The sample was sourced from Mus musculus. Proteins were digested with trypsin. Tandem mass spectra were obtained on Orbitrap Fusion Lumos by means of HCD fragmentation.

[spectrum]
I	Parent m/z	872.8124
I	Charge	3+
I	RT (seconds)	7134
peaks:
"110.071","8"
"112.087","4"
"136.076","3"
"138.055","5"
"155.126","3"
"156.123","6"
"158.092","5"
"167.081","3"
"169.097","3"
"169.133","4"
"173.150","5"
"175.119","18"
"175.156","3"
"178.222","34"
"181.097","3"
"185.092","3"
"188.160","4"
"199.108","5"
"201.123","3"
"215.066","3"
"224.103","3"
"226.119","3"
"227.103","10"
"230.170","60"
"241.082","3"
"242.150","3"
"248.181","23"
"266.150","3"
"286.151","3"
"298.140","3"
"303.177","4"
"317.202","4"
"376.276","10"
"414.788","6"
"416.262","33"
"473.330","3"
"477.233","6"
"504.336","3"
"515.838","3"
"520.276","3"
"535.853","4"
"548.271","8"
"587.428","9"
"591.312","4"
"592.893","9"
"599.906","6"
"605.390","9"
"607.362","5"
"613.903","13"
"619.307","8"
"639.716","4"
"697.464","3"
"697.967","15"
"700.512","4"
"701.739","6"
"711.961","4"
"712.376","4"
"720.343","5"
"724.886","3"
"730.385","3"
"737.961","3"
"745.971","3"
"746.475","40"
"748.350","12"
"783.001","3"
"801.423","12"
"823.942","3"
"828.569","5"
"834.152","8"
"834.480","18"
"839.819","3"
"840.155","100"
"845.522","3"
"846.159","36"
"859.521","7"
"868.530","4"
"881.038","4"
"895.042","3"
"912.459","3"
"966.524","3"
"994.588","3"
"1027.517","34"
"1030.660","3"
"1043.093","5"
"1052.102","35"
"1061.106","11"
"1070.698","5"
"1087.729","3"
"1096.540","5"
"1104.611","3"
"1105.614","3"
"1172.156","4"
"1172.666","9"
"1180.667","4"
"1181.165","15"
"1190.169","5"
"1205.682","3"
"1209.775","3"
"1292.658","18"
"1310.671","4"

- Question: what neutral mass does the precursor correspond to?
  Result 2615.415 Da; calc: (m/z − 1.00728) × 3.

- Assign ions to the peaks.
    175.119 y1 +R
  303.177 y2 +Q
  416.262 y3 +L
  266.150 y4++ +D
  730.385 y6 +QA
  801.423 y7 +A
  1027.517 y9 +PE
  587.428 b1 +(+229.16)-K(+229.16)
  700.512 b2 +L
  828.569 b3 +Q
  414.788 b3++
  1070.698 b5 +LE
  535.853 b5++
  613.903 b6++ +R
  711.961 b8++ +PV
  158.092 y1-NH3
  286.151 y2-NH3
  712.376 y6-H2O
  912.459 y8-H2O
  1096.540 y10-H3PO4
  1292.658 y12-H3PO4
  724.886 y13-H3PO4++
  966.524 y17-H3PO4++
  1209.775 b6-NH3
  605.390 b6-NH3++
  746.475 b9-H3PO4++
  859.521 b11-H3PO4++
  895.042 b12-H3PO4++
  994.588 b14-H3PO4++
  1052.102 b15-H3PO4++
  1172.666 b17-H3PO4++
  840.155 precursor-H3PO4+++
  199.108 int. PE-CO
  227.103 int. PE
  242.150 int. LQ
  298.140 int. PEA
  112.087 imm. R-NH3
  230.170 whole tag

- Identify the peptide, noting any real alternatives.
  (+229.16)-K(+229.16)LQLERPVS(+79.97)PEAQADLQR
Estimated confidence: very high, 99%